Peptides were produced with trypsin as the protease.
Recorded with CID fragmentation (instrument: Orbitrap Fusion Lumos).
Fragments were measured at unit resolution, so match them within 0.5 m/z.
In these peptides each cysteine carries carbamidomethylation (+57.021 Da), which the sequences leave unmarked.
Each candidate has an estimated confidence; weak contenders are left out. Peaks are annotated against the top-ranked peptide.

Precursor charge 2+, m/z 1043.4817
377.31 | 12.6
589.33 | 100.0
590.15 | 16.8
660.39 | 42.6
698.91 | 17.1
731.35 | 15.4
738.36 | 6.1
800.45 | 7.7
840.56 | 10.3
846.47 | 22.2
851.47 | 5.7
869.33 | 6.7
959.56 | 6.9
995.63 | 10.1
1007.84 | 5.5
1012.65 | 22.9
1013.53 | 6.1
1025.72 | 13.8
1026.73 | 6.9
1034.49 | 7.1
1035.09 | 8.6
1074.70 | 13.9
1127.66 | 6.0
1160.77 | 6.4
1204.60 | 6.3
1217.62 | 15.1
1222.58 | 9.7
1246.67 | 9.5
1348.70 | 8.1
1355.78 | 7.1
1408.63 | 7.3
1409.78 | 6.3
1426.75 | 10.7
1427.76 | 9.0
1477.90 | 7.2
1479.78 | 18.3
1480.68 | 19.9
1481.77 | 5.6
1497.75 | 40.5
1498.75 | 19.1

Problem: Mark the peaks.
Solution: 377.31: y3, 589.33: y5, 590.15: y5 iso1, 660.39: y6, 731.35: y7, 738.36: b7, 846.47: y8, 851.47: b8-18, 869.33: b8, 959.56: y9, 1034.49: parent-18^2, 1127.66: b11, 1160.77: y11, 1217.62: y12, 1222.58: b12-18, 1348.70: y13, 1355.78: b13, 1408.63: b14-18, 1426.75: b14, 1427.76: b14 iso1, 1477.90: y14, 1479.78: b15-18, 1480.68: b15-17, 1481.77: b15-17 iso1, 1497.75: b15, 1498.75: b15 iso1

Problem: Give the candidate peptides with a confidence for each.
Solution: AAATFFEMGNSIDAAPDTTR 0.99

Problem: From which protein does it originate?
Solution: Polysaccharide deacetylase (H641_04089, U1GJT3), residues 345 to 364; the same sequence is also encoded elsewhere (other genes: 1).

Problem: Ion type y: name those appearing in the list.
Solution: y3, y5, y6, y7, y8, y9, y11, y12, y13 and y14.